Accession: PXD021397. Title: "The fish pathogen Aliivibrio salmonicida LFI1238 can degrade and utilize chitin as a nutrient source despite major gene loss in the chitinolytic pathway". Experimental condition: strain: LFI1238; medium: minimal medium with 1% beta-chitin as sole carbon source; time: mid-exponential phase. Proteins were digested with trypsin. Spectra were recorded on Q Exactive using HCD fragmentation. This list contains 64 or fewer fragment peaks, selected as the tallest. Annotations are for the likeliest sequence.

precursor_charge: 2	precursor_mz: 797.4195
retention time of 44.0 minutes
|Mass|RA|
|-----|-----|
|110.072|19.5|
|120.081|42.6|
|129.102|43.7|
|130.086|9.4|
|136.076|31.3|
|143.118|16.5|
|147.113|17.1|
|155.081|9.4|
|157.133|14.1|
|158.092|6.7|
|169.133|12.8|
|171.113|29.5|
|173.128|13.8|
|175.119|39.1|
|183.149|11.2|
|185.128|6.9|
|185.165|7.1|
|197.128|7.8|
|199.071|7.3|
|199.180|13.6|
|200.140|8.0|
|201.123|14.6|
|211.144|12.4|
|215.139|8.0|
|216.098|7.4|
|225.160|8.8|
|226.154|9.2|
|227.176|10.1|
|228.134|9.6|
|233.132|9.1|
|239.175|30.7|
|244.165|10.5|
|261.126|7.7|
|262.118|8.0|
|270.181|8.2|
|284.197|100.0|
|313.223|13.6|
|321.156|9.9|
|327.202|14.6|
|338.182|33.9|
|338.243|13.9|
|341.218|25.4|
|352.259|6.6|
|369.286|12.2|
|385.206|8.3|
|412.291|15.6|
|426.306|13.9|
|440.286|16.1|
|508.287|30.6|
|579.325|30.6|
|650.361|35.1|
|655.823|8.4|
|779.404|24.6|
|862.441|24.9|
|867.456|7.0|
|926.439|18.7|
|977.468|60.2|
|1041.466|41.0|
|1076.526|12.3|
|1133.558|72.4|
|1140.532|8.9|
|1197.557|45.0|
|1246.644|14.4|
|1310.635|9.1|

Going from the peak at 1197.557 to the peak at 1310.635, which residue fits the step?
Gap: 113.078 | Match: leucine or isoleucine (L/I) | Residue mass: 113.084

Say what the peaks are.
175.12	y1 +R
338.18	y2 +Y
508.29	y4 +GI
579.33	y5 +A
650.36	y6 +A
779.40	y7 +E
926.44	y8 +M(+15.99)
1041.47	y9 +D
1140.53	y10 +V
1197.56	y11 +G
1310.64	y12 +L
655.82	y12 2+
171.11	b2 +LG
284.20	b3 +I
158.09	y1-NH3
321.16	y2-NH3
862.44	y8-CH4SO
977.47	y9-CH4SO
1133.56	y11-CH4SO
1246.64	y12-CH4SO
143.12	a2
199.18	int IL-CO
227.18	int IL
270.18	int LGV
341.22	int GILG
385.21	int LGVD
136.08	Imm-Y

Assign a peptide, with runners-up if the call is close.
1) LGILGVDM(+15.99)EAAGIYR (confidence 0.99)

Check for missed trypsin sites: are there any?
No missed cleavages.

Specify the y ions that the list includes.
y1, y2, y4, y5, y6, y7, y8, y9, y10, y11 and y12.

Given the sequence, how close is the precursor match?
Theoretical m/z = 797.4189, thus error = +0.8 ppm.